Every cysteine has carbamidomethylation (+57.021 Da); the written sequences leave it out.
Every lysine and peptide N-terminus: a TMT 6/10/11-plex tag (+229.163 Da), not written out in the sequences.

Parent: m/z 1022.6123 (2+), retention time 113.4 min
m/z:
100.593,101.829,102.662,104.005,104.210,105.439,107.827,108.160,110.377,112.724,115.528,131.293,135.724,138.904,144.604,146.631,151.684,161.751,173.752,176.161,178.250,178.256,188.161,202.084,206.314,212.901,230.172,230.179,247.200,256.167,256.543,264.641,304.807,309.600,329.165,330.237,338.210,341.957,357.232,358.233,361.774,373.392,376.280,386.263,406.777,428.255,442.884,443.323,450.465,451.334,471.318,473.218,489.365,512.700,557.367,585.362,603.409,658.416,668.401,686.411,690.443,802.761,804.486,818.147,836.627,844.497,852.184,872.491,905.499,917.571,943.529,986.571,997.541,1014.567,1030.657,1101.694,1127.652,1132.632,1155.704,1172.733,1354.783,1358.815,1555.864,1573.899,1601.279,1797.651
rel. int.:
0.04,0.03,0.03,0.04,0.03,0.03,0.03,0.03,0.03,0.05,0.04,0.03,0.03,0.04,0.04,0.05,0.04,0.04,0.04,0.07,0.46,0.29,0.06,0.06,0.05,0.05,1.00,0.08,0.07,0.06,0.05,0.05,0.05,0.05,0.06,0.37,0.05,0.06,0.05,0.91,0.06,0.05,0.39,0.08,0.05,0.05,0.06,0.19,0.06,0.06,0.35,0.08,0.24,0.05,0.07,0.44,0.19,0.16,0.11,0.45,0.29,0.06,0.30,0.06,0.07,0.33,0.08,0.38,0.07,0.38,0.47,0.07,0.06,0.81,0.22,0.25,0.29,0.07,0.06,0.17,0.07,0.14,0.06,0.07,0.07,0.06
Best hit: QINTWAAILNSNIK
Reliability: firm
PTMs: only the fixed ones
Elemental formula: C87[13C]8H156N22[15N]2O25
Calculated mass: 2043.1883 Da
Explained intensity: 75%
Backbone bonds with an ion: 13 of 13
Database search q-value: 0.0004
Source protein: Oligopeptidase F (Dhaf_3050, B8G012)
Measured neutral mass: 2043.210 Da
Order taken from the database: none
Fragment assignments: 202.084 internal-NS | 230.172 cleaved tag | 256.167 internal-AAI | 329.165 internal-WAA | 330.237 a1 | 358.233 b1 | 376.280 y1 | 428.255 internal-ILNS | 443.323 a2 | 471.318 b2 | 473.218 internal-NTWA | 489.365 y2 | 557.367 a3 | 585.362 b3 | 603.409 y3 | 658.416 a4 | 668.401 b4-H2O | 686.411 b4 | 690.443 y4 | 804.486 y5 | 844.497 a5 | 872.491 b5 | 917.571 y6 | 943.529 b6 | 986.571 a7 | 997.541 b7-NH3 | 1014.567 b7 | 1030.657 y7 | 1101.694 y8 | 1127.652 b8 | 1155.704 y9-NH3 | 1172.733 y9 | 1354.783 b10 | 1358.815 y10 | 1555.864 b12 | 1573.899 y12

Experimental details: Sampled organism(s): Desulfitobacterium hafniense DCB-2. Sample details: strain: DCB-2; material: cells; extract: OFF-Gel peptide fraction; fraction: 12. Enzymatic digestion was performed using trypsin. Mass spectrometer: Orbitrap Fusion Lumos. Fragmentation method: HCD.